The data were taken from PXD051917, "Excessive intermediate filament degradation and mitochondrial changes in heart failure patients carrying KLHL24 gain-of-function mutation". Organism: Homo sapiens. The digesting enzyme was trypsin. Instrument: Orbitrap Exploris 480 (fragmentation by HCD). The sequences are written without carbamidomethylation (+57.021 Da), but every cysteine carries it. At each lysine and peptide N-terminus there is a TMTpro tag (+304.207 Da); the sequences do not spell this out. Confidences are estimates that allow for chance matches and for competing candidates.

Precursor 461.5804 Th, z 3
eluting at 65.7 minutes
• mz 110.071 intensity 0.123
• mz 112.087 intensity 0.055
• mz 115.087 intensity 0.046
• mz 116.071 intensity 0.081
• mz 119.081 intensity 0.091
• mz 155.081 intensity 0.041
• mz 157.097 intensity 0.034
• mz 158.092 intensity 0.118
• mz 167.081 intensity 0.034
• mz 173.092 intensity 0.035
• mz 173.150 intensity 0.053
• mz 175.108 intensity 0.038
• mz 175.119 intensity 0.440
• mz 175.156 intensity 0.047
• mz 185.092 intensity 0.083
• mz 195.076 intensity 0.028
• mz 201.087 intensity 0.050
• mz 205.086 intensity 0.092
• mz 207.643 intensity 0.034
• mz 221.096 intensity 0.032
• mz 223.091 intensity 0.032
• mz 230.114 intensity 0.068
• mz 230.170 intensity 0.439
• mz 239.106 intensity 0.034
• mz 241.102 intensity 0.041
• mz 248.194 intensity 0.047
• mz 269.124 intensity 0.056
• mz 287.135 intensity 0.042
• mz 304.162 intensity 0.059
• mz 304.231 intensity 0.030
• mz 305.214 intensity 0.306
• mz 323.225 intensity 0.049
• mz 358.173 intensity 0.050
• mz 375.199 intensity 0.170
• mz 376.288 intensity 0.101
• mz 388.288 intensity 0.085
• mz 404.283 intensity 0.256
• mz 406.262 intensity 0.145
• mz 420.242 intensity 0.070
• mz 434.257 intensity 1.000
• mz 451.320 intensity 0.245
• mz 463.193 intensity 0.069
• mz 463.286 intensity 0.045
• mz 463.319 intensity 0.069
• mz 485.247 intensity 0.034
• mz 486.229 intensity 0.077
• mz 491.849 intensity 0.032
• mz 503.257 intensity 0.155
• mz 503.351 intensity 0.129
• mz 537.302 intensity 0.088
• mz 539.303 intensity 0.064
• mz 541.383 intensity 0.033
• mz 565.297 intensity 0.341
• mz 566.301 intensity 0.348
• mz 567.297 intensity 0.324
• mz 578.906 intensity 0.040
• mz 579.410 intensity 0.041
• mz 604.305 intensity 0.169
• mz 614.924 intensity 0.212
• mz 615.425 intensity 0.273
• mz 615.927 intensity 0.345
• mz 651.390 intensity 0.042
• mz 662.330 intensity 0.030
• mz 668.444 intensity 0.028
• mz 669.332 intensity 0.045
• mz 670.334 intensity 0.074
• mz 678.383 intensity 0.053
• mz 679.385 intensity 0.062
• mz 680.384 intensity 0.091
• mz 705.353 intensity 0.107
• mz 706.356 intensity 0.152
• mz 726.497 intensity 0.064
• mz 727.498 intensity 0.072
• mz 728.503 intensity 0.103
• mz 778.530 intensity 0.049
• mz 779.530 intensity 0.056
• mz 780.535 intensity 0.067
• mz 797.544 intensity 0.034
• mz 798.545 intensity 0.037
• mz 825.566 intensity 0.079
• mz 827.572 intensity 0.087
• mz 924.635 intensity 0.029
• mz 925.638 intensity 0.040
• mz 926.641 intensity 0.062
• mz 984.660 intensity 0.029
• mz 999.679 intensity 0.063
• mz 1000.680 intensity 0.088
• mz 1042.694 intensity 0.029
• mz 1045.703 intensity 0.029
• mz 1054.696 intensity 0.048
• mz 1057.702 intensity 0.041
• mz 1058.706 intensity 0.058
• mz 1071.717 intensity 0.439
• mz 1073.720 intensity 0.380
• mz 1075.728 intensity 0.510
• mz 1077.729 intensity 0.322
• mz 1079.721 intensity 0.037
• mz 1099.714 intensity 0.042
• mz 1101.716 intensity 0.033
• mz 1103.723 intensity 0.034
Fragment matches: {"y1": 175.12, "y2": 304.16, "y3": 375.20, "y4": 503.26, "y5": 604.31, "y6": 705.35, "b1": 434.26, "b2": 565.30, "b3": 678.38, "y1-NH3": 158.09, "y2-NH3": 287.14, "y3-NH3": 358.17, "y4-H2O": 485.25, "y4-NH3": 486.23, "a1": 406.26, "a2": 537.30, "immonium R-NH3": 112.09, "whole tag": 305.21}
Potential peptides:
1) EMLTTQAER | 0.99
Modifications: only the fixed ones
Elemental formula: C51[13C]7H100N14[15N]2O20S
Calculated monoisotopic mass: 1381.7196 Da
Intensity explained: 30%
Bond coverage: 8 of 8
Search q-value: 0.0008
Neutral mass: 1381.719 Da
Residues the ladder does not order: none